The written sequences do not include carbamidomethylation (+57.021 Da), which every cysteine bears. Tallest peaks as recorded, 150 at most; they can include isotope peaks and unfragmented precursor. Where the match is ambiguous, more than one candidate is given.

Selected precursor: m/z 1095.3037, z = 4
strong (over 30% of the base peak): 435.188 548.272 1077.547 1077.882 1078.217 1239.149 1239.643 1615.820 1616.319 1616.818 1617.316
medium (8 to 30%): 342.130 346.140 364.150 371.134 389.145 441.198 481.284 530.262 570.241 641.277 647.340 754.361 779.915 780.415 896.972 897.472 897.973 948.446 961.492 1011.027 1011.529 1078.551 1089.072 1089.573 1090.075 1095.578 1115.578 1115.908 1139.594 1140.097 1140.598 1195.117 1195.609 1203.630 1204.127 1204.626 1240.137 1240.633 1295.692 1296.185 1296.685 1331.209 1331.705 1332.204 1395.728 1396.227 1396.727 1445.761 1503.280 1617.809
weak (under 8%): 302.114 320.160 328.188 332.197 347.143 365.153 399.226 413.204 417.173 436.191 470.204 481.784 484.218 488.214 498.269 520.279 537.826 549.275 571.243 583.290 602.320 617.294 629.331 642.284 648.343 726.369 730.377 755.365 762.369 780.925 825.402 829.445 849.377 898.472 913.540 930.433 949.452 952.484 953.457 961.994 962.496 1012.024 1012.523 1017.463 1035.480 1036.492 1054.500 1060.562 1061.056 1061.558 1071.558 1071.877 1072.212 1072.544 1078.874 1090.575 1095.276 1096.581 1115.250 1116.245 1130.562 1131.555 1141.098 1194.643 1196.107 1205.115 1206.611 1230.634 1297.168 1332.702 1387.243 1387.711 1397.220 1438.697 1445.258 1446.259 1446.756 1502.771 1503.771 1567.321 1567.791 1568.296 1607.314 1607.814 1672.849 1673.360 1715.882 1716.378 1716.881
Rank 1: DTFALVDWSIPEDVEALAQTGVVEPHPEEELPPLRPPER
How sure: 99%
Mods: none
Molecular formula: C197H301N49O64
Theoretical neutral mass: 4377.1805 Da
Bonds covered: 25 of 38
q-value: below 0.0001
From protein: HTH HARE-type domain-containing protein (MXAN_4155, Q1D4U3)
Organism: Myxococcus xanthus
Precursor neutral mass: 4377.186 Da
Residues the ladder does not order: D1-F3, P11-E12, P25-H26, P27-E30, P32-R35, P36-R39
Fragment assignments: 302.114 -> internal-DW, 320.160 -> internal-TFA, 328.188 -> internal-LVD, 332.197 -> internal-FAL, 342.130 -> internal-PED, 346.140 -> b3-H2O, 347.143 -> b3-H2O iso1, 364.150 -> b3, 365.153 -> b3 iso1, 371.134 -> internal-DWS-H2O, 389.145 -> internal-DWS, 399.226 -> internal-ALVD, 417.173 -> b4-H2O, 435.188 -> b4, 436.191 -> b4 iso1, 441.198 -> internal-PEDV, 481.284 -> y8(2+), 481.784 -> y8(2+) iso1, 488.214 -> internal-VDWS, 498.269 -> y4, 520.279 -> y13(3+), 530.262 -> b5-H2O, 537.826 -> y9(2+), 548.272 -> b5, 549.275 -> b5 iso1, 570.241 -> internal-PEDVE, 571.243 -> internal-PEDVE iso1, 629.331 -> b6-H2O, 641.277 -> internal-PEDVEA, 642.284 -> internal-PEDVEA iso1, 647.340 -> b6, 648.343 -> b6 iso1, 762.369 -> b7, 779.915 -> y13(2+), 780.415 -> y13(2+) iso1, 896.972 -> y15(2+), 897.472 -> y15(2+) iso1, 897.973 -> y15(2+) iso2, 898.472 -> y15(2+) iso3, 930.433 -> b8-H2O, 948.446 -> b8, 949.452 -> b8 iso1, 952.484 -> y16-H2O(2+), 961.492 -> y16(2+), 961.994 -> y16(2+) iso1, 962.496 -> y16(2+) iso2, 1011.027 -> y17(2+), 1011.529 -> y17(2+) iso1, 1012.024 -> y17(2+) iso2, 1012.523 -> y17(2+) iso3, 1017.463 -> b9-H2O, 1035.480 -> b9, 1036.492 -> b9 iso1, 1060.562 -> y18(2+), 1061.056 -> y18(2+) iso1, 1061.558 -> y18(2+) iso2, 1077.547 -> y29(3+), 1077.882 -> y29(3+) iso1, 1078.217 -> y29(3+) iso2, 1078.551 -> y29(3+) iso3, 1089.072 -> y19(2+), 1089.573 -> y19(2+) iso1, 1090.075 -> y19(2+) iso2, 1090.575 -> y19(2+) iso3, 1115.250 -> y30(3+), 1115.578 -> y30(3+) iso1, 1115.908 -> y30(3+) iso2, 1116.245 -> y30(3+) iso3, 1130.562 -> b10-H2O, 1139.594 -> y20(2+), 1140.097 -> y20(2+) iso1, 1140.598 -> y20(2+) iso2, 1141.098 -> y20(2+) iso3, 1195.117 -> y21-NH3(2+), 1203.630 -> y21(2+), 1204.127 -> y21(2+) iso1, 1204.626 -> y21(2+) iso2, 1230.634 -> y22-NH3(2+), 1239.149 -> y22(2+), 1239.643 -> y22(2+) iso1, 1240.137 -> y22(2+) iso2, 1240.633 -> y22(2+) iso3, 1295.692 -> y23(2+), 1296.185 -> y23(2+) iso1, 1296.685 -> y23(2+) iso2, 1331.209 -> y24(2+), 1331.705 -> y24(2+) iso1, 1332.204 -> y24(2+) iso2, 1332.702 -> y24(2+) iso3, 1395.728 -> y25(2+), 1396.227 -> y25(2+) iso1, 1396.727 -> y25(2+) iso2, 1397.220 -> y25(2+) iso3, 1445.258 -> y26(2+), 1445.761 -> y26(2+) iso1, 1446.259 -> y26(2+) iso2, 1446.756 -> y26(2+) iso3, 1502.771 -> y27(2+), 1503.280 -> y27(2+) iso1, 1503.771 -> y27(2+) iso2, 1607.314 -> y29-NH3(2+), 1607.814 -> y29-NH3(2+) iso1, 1615.820 -> y29(2+), 1616.319 -> y29(2+) iso1, 1616.818 -> y29(2+) iso2, 1617.316 -> y29(2+) iso3, 1715.882 -> y31(2+), 1716.378 -> y31(2+) iso1, 1716.881 -> y31(2+) iso2

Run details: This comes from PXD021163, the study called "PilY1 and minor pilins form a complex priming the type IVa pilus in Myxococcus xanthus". This sample is of Myxococcus xanthus DK 1622 origin. Experimental condition: strain: DK1622 derivative. Cleaved with trypsin. Acquired on Q Exactive.